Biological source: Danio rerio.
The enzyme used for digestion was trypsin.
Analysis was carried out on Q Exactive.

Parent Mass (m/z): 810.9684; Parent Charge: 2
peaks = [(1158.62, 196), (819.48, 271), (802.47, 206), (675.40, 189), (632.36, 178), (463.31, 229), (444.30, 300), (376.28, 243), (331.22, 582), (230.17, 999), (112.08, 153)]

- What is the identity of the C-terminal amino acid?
  Lysine [K].

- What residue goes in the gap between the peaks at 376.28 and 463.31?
  The gap equals 87.03 and corresponds to serine (S), which has a residue mass of 87.03.

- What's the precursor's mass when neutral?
  M = (m/z − 1.00728) × 2 = 1619.922 Da.

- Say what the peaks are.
  376.28  y1 +K[TMT6plex]
463.31  y2 +S
819.48  y6
331.22  b1 +[TMT6plex]-T
444.30  b2 +I
632.36  b4 +MG
802.47  b6 +AV
230.17  tag ion

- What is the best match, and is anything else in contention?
  [TMT6plex]-TIMGAVGEAVSK[TMT6plex] (0.99)

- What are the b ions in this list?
  b1, b2, b4 and b6.